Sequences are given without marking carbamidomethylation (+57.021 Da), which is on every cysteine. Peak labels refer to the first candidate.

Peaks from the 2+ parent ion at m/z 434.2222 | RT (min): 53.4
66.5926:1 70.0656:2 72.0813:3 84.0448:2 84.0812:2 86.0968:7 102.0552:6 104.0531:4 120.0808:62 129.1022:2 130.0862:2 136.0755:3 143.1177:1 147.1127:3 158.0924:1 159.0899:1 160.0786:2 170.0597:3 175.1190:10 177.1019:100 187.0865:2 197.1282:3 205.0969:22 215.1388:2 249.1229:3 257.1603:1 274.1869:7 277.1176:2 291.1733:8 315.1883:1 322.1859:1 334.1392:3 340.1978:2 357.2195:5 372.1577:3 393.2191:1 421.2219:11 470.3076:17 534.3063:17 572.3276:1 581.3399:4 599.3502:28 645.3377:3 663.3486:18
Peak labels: 72.0813 immonium V | 84.0448 immonium E-H2O | 86.0968 immonium L/I | 102.0552 immonium E | 104.0531 immonium M | 120.0808 immonium F | 158.0924 y1-NH3 | 175.1190 y1 | 177.1019 a2 | 187.0865 b2-H2O | 205.0969 b2 | 249.1229 int(FE-CO) | 257.1603 y2-NH3 | 274.1869 y2 | 277.1176 int(FE) | 334.1392 b3 | 421.2219 y3 | 470.3076 y4-CH4SO | 534.3063 y4 | 599.3502 y5-CH4SO | 645.3377 y5-H2O | 663.3486 y5
Putative IDs: {"GFEIM[Oxidation]VR": "very strong, 99%"}
PTMs: oxidation on M5 | Formula: C38H62N10O11S | Theoretical neutral mass: 866.4320 Da | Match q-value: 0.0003 | Source protein: Exo-1,4-beta glucosidase (PBR_0352, D8DY03) | Residues: 225-231 | Measured neutral mass: 866.430 Da | Order not shown by the fragments: G1-F2

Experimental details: Material from Segatella baroniae B14 was analysed. Sample details: strain: B14; material: cells; medium: M2-B. Peptides were produced with trypsin as the protease. Fragmentation by HCD; spectra measured on Q Exactive HF.